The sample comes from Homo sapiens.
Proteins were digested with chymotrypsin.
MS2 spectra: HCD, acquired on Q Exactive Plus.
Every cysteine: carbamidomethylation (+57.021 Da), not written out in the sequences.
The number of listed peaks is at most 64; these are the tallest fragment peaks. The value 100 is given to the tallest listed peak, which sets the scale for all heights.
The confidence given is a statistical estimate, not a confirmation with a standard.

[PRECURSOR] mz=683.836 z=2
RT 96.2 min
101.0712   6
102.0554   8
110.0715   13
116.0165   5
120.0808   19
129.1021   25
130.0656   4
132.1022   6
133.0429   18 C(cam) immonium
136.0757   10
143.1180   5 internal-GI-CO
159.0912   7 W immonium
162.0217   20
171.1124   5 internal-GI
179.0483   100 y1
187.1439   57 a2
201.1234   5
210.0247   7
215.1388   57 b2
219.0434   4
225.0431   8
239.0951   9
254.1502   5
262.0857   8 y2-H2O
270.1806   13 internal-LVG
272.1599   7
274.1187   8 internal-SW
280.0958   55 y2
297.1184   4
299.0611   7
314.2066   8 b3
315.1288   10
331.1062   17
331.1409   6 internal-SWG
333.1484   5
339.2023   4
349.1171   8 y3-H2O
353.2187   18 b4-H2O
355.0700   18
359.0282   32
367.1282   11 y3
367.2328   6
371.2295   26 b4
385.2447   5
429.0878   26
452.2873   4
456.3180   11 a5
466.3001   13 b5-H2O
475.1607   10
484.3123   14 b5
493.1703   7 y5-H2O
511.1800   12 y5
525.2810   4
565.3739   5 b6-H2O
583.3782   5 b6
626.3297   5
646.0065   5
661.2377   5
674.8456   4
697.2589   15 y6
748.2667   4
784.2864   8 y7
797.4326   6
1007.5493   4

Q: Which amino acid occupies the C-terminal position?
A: C (cysteine).

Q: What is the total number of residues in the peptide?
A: The peptide is 13 residues long.

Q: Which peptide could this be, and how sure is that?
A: TLVGIVSWGSSTC (prob. 0.99)

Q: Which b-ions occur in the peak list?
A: b2, b3, b4, b5 and b6.